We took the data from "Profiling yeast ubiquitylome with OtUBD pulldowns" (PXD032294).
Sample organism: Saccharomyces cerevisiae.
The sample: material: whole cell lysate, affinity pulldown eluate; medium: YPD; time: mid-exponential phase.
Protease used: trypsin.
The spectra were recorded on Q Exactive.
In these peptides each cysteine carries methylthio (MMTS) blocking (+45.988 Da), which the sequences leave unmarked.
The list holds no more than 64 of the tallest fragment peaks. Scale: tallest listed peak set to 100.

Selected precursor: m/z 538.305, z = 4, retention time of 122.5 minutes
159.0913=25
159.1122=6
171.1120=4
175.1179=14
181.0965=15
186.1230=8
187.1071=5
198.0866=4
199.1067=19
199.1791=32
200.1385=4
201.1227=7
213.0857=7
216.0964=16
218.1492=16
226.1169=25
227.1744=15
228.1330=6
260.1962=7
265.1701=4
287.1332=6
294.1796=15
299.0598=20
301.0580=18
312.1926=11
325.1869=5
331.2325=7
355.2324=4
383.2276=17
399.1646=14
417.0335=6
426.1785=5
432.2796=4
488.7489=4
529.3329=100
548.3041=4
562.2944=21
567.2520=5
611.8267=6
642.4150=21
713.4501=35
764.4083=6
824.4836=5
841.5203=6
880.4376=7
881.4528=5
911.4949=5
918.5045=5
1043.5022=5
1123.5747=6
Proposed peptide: GKKPQPDWSVVSQALPTLAK
Match probability: 0.99
Also possible: none in contention
Modified residues: none
Molecular formula: C98H160N26O28
Bond coverage: 10 of 19
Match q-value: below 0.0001
Protein match: Importin subunit alpha (SRP1, Q02821)
Location: 245-264
Protein's organism: Saccharomyces cerevisiae
Precursor neutral mass: 2149.191 Da
Fragment ions:
159.0913=25 "W immonium"
159.1122=6 "internal SV-CO"
171.1120=4 "internal PT-CO"
175.1179=14 "none"
181.0965=15 "internal PT-H2O"
186.1230=8 "b2+"
187.1071=5 "internal SV"
198.0866=4 "internal SQ-H2O"
199.1067=19 "internal PT"
199.1791=32 "none"
200.1385=4 "y2-H2O+"
201.1227=7 "y2-NH3+"
213.0857=7 "internal PD"
216.0964=16 "internal SQ"
218.1492=16 "y2+"
226.1169=25 "internal PQ"
227.1744=15 "none"
228.1330=6 "none"
260.1962=7 "none"
265.1701=4 "y5++"
287.1332=6 "internal SQA"
294.1796=15 "internal LPT-H2O"
299.0598=20 "none"
301.0580=18 "none"
312.1926=11 "internal LPT"
325.1869=5 "none"
331.2325=7 "y3+"
355.2324=4 "none"
383.2276=17 "internal ALPT"
399.1646=14 "internal PDW"
417.0335=6 "none"
426.1785=5 "none"
432.2796=4 "y4+"
488.7489=4 "none"
529.3329=100 "y5+"
548.3041=4 "none"
562.2944=21 "b10++"
567.2520=5 "none"
611.8267=6 "b11++"
642.4150=21 "y6+"
713.4501=35 "y7+"
764.4083=6 "none"
824.4836=5 "y8-NH3+"
841.5203=6 "y8+"
880.4376=7 "none"
881.4528=5 "none"
911.4949=5 "none"
918.5045=5 "none"
1043.5022=5 "none"
1123.5747=6 "b10+"